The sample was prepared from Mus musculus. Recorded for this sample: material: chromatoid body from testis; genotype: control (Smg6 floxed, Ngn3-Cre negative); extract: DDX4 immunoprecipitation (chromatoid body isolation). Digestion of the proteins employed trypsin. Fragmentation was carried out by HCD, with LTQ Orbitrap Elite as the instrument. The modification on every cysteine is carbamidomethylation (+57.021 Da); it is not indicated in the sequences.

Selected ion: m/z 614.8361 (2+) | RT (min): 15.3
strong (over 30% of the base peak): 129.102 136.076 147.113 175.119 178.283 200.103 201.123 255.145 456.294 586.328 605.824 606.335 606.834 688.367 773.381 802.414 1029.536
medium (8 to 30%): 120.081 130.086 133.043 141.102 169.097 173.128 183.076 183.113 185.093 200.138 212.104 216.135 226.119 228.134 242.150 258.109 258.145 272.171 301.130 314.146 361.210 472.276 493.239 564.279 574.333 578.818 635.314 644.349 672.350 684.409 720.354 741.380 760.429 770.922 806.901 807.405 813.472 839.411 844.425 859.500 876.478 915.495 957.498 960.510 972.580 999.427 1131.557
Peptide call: [Acetyl]-ASTSRLDALPR (high, 99%)
Modifications: acetylation on the N-terminus | Monoisotopic mass: 1227.6571 Da | Explained intensity: 19% | Backbone bonds with an ion: 5 of 10 | Taxon: Mus musculus | Neutral mass: 1227.658 Da | Order not shown by the fragments: A1-R5, L6-D7
Explained peaks:
175.119 → y1
183.076 → b2-H2O
255.145 → y2-NH3
272.171 → y2
456.294 → y4
605.824 → p-H2O++
684.409 → y6
773.381 → b7
844.425 → b8
957.498 → b9